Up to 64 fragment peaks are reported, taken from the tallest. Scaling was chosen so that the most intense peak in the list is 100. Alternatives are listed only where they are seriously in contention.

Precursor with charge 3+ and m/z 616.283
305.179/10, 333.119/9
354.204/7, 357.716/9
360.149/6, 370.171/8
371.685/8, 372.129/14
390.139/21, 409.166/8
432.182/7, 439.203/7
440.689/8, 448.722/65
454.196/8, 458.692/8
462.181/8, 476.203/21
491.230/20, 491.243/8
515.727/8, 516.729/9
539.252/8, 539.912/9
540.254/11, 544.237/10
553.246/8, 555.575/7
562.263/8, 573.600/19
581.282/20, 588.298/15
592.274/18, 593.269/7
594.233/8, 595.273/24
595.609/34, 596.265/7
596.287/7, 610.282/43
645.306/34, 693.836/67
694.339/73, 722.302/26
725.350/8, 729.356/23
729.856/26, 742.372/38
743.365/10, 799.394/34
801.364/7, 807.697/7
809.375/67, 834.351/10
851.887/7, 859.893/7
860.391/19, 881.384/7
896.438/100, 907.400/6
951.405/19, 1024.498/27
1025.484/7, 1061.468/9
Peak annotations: {"y3 +ASK": 305.179, "y5 +AD": 491.243, "y6 +P": 588.298, "y8 +PG": 742.372, "y8^2+": 371.685, "y9 +G": 799.394, "y10 +P": 896.438, "y10^2+": 448.722, "y12 +GA": 1024.498, "y13^2+ +H": 581.282, "y14^2+ +Q": 645.306, "y15^2+ +P": 693.836, "y16^2+ +A": 729.356, "y17^2+ +C(cam)": 809.375, "y17^3+": 539.912, "y18^2+ +T": 859.893, "y18^3+": 573.600, "b3 +(cam)-ATC(cam)": 390.139, "b8^2+": 440.689, "b9 +A": 951.405, "b9^2+": 476.203, "b11^2+ +PG": 553.246, "y8-NH3": 725.350, "b3-H2O": 372.129, "b8-NH3^2+": 432.182, "b10-H2O^2+": 515.727, "b11-H2O^2+": 544.237, "b12-NH3^2+": 593.269, "precursor-H2O^3+": 610.282, "int. TC(cam)A": 333.119, "int. PQHGA": 491.230, "y15^2+ isotope": 694.339, "y16^2+ isotope": 729.856}
Matches:
1) (cam)-ATC(cam)APQHGAPGPGPADASK: fair, 80%
Precursor neutral mass: 1845.827 Da

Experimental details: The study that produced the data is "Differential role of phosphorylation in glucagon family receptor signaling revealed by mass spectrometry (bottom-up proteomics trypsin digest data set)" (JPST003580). The origin of the sample is Homo sapiens. The sample: strain: FreeStyle 293-F; material: cells; treatment: vehicle (DMSO); time: 10 min. The digesting enzyme was trypsin.